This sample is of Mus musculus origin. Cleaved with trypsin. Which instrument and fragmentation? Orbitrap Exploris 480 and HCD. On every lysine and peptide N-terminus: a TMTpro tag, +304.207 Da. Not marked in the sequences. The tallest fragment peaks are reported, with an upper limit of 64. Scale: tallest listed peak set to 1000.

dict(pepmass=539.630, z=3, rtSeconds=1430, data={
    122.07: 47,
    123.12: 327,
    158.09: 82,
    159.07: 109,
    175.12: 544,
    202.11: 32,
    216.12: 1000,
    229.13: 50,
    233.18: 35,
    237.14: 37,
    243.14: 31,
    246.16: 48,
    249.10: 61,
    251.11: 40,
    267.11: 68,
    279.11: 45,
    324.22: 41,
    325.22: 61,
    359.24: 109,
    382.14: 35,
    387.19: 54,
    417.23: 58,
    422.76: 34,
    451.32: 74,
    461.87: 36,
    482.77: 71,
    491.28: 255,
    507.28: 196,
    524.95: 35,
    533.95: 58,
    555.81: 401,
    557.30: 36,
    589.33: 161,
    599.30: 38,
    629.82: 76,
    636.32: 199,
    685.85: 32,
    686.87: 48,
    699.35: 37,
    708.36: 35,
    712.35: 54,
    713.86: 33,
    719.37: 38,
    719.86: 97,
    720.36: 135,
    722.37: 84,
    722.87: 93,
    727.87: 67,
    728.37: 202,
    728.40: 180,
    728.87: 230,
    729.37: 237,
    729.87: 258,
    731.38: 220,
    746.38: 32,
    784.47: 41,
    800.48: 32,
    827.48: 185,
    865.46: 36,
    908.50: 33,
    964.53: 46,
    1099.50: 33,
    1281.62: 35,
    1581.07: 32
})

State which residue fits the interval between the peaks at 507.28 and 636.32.
The step is 129.04; glutamate (E) has residue mass 129.04 and matches it.

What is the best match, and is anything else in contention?
1. SDEHVRTELAR (prob. 99%)

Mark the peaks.
  158.09 y1-NH3
  175.12 y1
  229.13 y2-NH3
  246.16 y2
  359.24 y3
  382.14 internal DEH
  387.19 b4²⁺
  422.76 y7²⁺
  482.77 y8-NH3²⁺
  491.28 y8²⁺
  507.28 b2
  533.95 precursor-NH3³⁺
  555.81 y9²⁺
  589.33 y5
  629.82 b8²⁺
  636.32 b3
  728.40 y6-NH3
  827.48 y7-NH3
  964.53 y8-NH3

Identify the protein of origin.
Rho-related GTP-binding protein RhoB (Rhob, P62746), residues 123 to 133.

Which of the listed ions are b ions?
b2, b3, b4 and b8.

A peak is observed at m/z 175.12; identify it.
That's y1 at m/z 175.12, in other words the last residue (R), charge 1+.

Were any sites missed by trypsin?
Missed cleavage count: 1; located after R6.